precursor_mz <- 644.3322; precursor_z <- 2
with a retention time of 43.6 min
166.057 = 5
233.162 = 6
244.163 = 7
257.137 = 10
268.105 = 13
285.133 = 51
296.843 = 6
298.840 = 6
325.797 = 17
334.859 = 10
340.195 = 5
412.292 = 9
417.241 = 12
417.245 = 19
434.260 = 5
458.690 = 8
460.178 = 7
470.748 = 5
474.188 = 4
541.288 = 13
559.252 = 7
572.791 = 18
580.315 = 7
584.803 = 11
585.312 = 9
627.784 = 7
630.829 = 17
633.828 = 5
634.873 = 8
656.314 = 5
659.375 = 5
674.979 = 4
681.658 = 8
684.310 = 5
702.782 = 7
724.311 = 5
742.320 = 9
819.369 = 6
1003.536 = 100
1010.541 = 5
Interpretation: FHPEETLSTVK, probability 60%
Observed mass: 1286.650 Da
Marked peaks: [(1003.536, "y9"), (285.133, "b2"), (417.241, "y4-NH3"), (257.137, "a2"), (434.260, "y4")]

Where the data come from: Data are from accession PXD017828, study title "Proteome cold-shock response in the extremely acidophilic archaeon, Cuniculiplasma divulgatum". Taxonomy: Cuniculiplasma divulgatum. Recorded for this sample: strain: S5 (JCM 30642T); material: cells; medium: modified DSMZ medium 88. Digestion protease: trypsin.